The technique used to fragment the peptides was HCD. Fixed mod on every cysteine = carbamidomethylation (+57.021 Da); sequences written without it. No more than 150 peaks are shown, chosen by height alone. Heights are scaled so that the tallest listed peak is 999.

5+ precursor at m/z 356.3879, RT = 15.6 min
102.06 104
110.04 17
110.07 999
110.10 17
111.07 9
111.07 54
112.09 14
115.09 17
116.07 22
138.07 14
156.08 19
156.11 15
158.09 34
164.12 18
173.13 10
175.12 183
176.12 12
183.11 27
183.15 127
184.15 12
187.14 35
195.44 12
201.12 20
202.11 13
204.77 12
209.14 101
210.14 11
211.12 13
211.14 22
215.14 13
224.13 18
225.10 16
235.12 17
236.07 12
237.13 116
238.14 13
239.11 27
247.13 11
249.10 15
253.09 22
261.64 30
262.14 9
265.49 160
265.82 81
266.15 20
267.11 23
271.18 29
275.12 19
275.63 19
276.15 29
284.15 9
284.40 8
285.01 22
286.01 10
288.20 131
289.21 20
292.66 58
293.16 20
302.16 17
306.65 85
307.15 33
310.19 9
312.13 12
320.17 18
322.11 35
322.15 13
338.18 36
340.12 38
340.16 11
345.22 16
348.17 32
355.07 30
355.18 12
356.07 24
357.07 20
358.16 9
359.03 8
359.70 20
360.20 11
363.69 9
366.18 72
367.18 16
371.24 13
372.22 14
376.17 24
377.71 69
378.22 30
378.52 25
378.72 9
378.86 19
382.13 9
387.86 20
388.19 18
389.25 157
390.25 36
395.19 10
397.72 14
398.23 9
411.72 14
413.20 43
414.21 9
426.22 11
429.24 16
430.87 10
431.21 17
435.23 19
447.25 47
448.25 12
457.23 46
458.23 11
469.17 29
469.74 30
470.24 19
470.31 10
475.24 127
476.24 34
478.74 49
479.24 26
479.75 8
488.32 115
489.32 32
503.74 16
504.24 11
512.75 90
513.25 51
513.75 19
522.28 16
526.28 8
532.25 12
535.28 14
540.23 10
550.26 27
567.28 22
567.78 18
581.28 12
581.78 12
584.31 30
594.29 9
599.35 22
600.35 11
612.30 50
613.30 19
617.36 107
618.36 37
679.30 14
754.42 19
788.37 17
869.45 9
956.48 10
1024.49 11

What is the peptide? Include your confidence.
1. HVTHHPISDHEVTLR (prob. 0.99)

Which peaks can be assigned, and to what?
175.12 y1
288.20 y2
389.25 y3
488.32 y4
617.36 y5
754.42 y6
377.71 y6²⁺
869.45 y7
435.23 y7²⁺
956.48 y8
478.74 y8²⁺
535.28 y9²⁺
237.13 b2
338.18 b3
475.24 b4
612.30 b5
306.65 b5²⁺
204.77 b5³⁺
411.72 b7²⁺
1024.49 b9
512.75 b9²⁺
581.28 b10²⁺
387.86 b10³⁺
430.87 b11³⁺
158.09 y1-NH3
271.18 y2-NH3
371.24 y3-H2O
372.22 y3-NH3
470.31 y4-H2O
599.35 y5-H2O
426.22 y7-H2O²⁺
469.74 y8-H2O²⁺
526.28 y9-H2O²⁺
320.17 b3-H2O
457.23 b4-H2O
594.29 b5-H2O
503.74 b9-H2O²⁺
209.14 a2
310.19 a3
447.25 a4
584.31 a5
173.13 int. VT-CO
183.11 int. VT-H2O
183.15 int. PI-CO
187.14 int. TL-CO
201.12 int. VT
211.12 int. TH-CO
211.14 int. PI
215.14 int. TL
225.10 int. DH-CO
235.12 int. HP
239.11 int. TH
247.13 int. HH-CO
249.10 int. HE-H2O
253.09 int. DH
267.11 int. HE
275.12 int. HH
322.11 int. SDH-H2O
340.12 int. SDH
348.17 int. HEV-H2O
358.16 int. THH-H2O
366.18 int. HEV
376.17 int. THH
382.13 int. DHE
413.20 int. PISD
469.17 int. SDHE
550.26 int. PISDH
679.30 int. PISDHE
102.06 immonium E
110.07 immonium H
112.09 immonium R-NH3
111.07 immonium H M+1
176.12 y1 M+1
184.15 int. PI-CO M+1
210.14 a2 M+1
238.14 b2 M+1
289.21 y2 M+1
307.15 b5²⁺ M+1
367.18 int. HEV M+1
378.22 y6²⁺ M+1
378.72 y6²⁺ M+2
388.19 b10³⁺ M+1
390.25 y3 M+1
414.21 int. PISD M+1
448.25 a4 M+1
458.23 b4-H2O M+1
470.24 y8-H2O²⁺ M+1
476.24 b4 M+1
479.24 y8²⁺ M+1
479.75 y8²⁺ M+2
489.32 y4 M+1
504.24 b9-H2O²⁺ M+1
513.25 b9²⁺ M+1
513.75 b9²⁺ M+2
581.78 b10²⁺ M+1
600.35 y5-H2O M+1
613.30 b5 M+1
618.36 y5 M+1